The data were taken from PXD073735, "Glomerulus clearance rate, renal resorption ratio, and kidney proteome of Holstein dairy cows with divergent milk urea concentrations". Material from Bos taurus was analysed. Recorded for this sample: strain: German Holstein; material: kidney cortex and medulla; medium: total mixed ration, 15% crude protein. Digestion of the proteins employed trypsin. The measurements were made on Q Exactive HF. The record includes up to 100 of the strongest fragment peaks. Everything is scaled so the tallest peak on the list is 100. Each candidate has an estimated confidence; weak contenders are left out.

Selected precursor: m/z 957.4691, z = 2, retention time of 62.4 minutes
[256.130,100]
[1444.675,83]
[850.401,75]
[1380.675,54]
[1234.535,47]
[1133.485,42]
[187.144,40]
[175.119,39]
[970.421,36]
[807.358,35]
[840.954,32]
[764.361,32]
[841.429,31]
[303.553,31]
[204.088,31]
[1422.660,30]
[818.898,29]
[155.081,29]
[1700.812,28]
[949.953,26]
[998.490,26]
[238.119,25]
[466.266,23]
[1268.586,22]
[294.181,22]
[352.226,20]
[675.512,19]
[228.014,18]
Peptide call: TLPGTPITYYGEEIGM(+15.99)R (99%)
Modified residues: oxidation on M16
Calculated mass: 1912.9241 Da
Mass error: -0.2 ppm
Intensity explained: 70%
Cleavages seen: 8 of 16
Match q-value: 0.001
Observed mass: 1912.924 Da
Cleavage: one end was not made by the enzyme
Peak identities:
ion	m/z
int(PG)	155.081
y1	175.119
a2	187.144
int(PGT-H2O)	238.119
int(PGT)	256.130
b3-H2O	294.181
int(PGTPI)	466.266
y13-H2O^2+	764.361
y7	807.358
y15^2+	850.401
y8	970.421
y9	1133.485
y10	1234.535
y12-CH4SO	1380.675
b13	1422.660
y12	1444.675